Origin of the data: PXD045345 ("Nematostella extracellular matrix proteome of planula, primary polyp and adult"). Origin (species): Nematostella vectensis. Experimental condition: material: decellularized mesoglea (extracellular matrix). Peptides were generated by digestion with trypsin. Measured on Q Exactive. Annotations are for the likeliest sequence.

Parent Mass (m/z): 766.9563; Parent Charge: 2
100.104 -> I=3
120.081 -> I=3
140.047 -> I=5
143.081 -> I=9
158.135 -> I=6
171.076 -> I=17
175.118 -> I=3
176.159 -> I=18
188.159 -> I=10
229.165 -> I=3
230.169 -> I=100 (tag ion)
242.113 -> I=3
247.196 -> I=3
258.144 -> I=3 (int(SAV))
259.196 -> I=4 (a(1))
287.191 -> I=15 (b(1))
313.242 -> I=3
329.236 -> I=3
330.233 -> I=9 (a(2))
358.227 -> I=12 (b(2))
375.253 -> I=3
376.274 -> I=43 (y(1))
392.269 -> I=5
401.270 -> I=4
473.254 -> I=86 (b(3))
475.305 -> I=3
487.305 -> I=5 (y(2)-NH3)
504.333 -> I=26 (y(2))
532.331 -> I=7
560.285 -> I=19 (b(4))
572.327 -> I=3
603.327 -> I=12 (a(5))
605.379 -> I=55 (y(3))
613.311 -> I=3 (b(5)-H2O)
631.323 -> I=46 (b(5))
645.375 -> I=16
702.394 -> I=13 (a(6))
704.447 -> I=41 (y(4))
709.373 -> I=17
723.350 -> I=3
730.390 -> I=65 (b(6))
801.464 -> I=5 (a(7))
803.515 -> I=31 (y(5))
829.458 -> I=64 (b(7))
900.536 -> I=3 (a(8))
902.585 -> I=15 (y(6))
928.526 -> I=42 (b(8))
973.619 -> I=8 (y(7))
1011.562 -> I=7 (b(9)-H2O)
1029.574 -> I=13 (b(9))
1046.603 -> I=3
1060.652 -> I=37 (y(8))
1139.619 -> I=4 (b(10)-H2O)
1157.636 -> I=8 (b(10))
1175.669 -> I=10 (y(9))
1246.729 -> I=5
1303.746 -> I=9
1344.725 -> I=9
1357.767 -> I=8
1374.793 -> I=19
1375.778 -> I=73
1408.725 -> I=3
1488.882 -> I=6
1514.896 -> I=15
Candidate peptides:
  [TMT6plex]-GADSAVVVTQK[TMT6plex], 99%
Molecular formula: C61[13C]8H119N15[15N]2O21
Precursor mass error: +0.3 ppm
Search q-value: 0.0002
From protein: Proteasome subunit alpha type (NEMVEDRAFT_v1g238636, A7RIX7)
Location: 44-54